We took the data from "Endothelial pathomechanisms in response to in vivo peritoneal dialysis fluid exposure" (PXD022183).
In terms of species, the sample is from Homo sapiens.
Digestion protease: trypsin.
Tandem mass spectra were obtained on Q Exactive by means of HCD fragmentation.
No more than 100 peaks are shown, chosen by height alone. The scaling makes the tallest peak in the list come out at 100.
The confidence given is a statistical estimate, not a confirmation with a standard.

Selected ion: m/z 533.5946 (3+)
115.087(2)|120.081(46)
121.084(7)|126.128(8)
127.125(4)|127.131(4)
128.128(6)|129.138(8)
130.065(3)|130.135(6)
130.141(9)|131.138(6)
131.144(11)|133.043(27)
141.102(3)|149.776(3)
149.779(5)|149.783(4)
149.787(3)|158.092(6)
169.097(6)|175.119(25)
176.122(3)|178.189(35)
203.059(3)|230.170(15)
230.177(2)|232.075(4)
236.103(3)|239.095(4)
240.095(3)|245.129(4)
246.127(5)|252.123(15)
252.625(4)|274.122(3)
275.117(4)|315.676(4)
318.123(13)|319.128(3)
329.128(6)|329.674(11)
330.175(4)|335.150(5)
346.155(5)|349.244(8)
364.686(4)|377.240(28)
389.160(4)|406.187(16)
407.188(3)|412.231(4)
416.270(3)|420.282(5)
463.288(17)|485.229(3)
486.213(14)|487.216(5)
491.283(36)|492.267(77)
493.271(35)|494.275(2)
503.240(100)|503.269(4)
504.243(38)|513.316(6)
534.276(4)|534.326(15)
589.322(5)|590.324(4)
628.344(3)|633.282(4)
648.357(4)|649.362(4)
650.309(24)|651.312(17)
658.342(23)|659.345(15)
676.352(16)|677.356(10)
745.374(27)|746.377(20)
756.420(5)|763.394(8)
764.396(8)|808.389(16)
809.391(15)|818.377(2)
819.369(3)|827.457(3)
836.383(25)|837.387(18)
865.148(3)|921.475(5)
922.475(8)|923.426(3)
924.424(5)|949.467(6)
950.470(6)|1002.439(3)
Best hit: [TMT6plex]-FDPSC[Carbamidomethyl]LFPAC[Carbamidomethyl]R
Posterior probability: 99%
Close rivals: none in contention
Modified residues: a TMT 6/10/11-plex tag on the N-terminus, carbamidomethylation on C5 and carbamidomethylation on C10
Elemental formula: C68[13C]4H108N17[15N]O19S2
Calculated mass: 1597.7584 Da
Matched intensity: 75%
Bonds covered: 10 of 10
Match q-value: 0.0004
Protein match: Carbonic anhydrase 3 (CA3, P07451)
Protein's organism: Homo sapiens
Observed mass: 1597.762 Da
Residues whose order the peaks leave open: none
Explained peaks:
175.12 y1
335.15 y2
406.19 y3
503.24 y4
252.12 y4++
650.31 y5
763.39 y6
923.43 y7
377.24 b1
492.27 b2
589.32 b3
676.35 b4
836.38 b5
949.47 b6
158.09 y1-NH3
318.12 y2-NH3
389.16 y3-NH3
485.23 y4-H2O
486.21 y4-NH3
633.28 y5-NH3
658.34 b4-H2O
818.38 b5-H2O
349.24 a1
648.36 a4
808.39 a5
921.48 a6
141.10 int(PA-CO)
169.10 int(PA)
232.08 int(AC[Carbamidomethyl])
245.13 int(FP)
246.13 int(C[Carbamidomethyl]L-CO)
274.12 int(C[Carbamidomethyl]L)
329.13 int(PAC[Carbamidomethyl])
120.08 imm. F
133.04 imm. C(cam)
230.17 tag ion
126.13 tag reporter
127.13 tag reporter
127.13 tag reporter
128.13 tag reporter
129.14 tag reporter
130.14 tag reporter
130.14 tag reporter
131.14 tag reporter
131.14 tag reporter
121.08 imm. F iso1
176.12 y1 iso1
252.63 y4++ iso1
319.13 y2-NH3 iso1
407.19 y3 iso1
487.22 y4-NH3 iso1
493.27 b2 iso1
494.28 b2 iso2
504.24 y4 iso1
590.32 b3 iso1
651.31 y5 iso1
659.35 b4-H2O iso1
677.36 b4 iso1
764.40 y6 iso1
809.39 a5 iso1
837.39 b5 iso1
950.47 b6 iso1